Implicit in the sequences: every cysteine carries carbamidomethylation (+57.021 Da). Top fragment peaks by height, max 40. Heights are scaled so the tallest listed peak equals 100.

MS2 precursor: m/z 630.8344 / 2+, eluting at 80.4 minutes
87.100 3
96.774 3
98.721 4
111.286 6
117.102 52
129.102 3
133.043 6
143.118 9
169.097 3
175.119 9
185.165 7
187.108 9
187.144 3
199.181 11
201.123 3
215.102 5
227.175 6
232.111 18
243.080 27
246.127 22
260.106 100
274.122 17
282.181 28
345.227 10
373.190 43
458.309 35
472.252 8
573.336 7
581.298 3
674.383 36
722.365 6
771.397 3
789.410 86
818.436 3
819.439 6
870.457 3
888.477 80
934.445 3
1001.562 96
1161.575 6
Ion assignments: {"133.043": "C(cam) immonium", "175.119": "y1", "187.108": "int. VD-CO", "215.102": "int. VD", "232.111": "a2", "246.127": "int. CL-CO", "260.106": "b2", "274.122": "int. CL", "345.227": "y3", "373.190": "b3", "458.309": "y4", "573.336": "y5", "581.298": "y10 2+", "674.383": "y6", "771.397": "y7-H2O", "789.410": "y7", "888.477": "y8", "1001.562": "y9"}
Candidates: {"VCLVDTDIGLR": "confident"}
Modified residues: only the fixed ones | Chemical formula: C53H93N15O18S | Calculated monoisotopic mass: 1259.6544 Da | Matched intensity: 74% | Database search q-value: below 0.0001 | Protein: Septum site-determining protein MinD (minD, Q01464) | Protein's organism: Bacillus subtilis

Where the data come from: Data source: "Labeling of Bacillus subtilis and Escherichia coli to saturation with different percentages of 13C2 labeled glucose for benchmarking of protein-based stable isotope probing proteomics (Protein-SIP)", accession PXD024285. Species listed for the study: Escherichia coli and Bacillus subtilis subsp. subtilis 6051-HGW. Experimental condition: strain: ATCC 6051; material: cells; medium: Bacillus minimal medium with glucose; treatment: glucose-2-13C labeling; dose: 0% 13C2 glucose (natural abundance). Digestion was done with trypsin. The instrument was Q Exactive Plus, and the fragmentation method was HCD.